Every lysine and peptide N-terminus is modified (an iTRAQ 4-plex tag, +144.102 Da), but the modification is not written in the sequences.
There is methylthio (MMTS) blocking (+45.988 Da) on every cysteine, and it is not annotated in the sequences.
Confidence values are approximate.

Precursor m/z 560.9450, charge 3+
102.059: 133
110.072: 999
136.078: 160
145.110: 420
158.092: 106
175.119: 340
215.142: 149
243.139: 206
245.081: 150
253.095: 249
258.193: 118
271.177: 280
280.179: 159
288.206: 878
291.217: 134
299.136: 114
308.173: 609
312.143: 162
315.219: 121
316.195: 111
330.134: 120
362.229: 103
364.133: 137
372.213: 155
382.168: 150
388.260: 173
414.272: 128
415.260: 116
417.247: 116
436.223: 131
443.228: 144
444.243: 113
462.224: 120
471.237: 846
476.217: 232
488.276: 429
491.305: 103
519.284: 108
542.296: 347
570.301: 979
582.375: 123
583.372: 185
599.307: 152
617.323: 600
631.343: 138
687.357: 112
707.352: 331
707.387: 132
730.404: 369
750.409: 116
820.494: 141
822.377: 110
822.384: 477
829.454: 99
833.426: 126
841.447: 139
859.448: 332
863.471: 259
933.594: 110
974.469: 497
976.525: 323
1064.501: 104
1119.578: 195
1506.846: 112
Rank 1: YYVHDELEAELR
How sure: 0.99
Mods: only the fixed ones | Chemical formula: C73[13C]3H113N18[15N]O24 | Explained intensity: 63% | Bond coverage: 11 of 11 | Protein's organism: Acidithiobacillus ferrooxidans | Order taken from the database: none
Assignments: y1 175.119 | y2 288.206 | y3 417.247 | y4 488.276 | y5 617.323 | y6 730.404 | y7 859.448 | y8 974.469 | b1 308.173 | b2 471.237 | b3 570.301 | b4 707.352 | b5 822.384 | b6^2 476.217 | b7 1064.501 | y1-NH3 158.092 | y2-NH3 271.177 | y5-H2O 599.307 | y7-H2O 841.447 | a1 280.179 | a3 542.296 | imm H 110.072 | imm Y 136.078 | tag ion 145.110

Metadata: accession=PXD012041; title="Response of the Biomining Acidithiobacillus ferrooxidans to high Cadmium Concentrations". The sample analysed here came from Acidithiobacillus ferrooxidans ATCC 53993. Sample conditions: strain: ATCC 53993; material: cells; itraq mix: control (114), adapted to 100 mM CdSO4 (115), 60 min shock in 75 mM CdSO4 (116). Cleaved with trypsin. The instrument was TripleTOF 5600.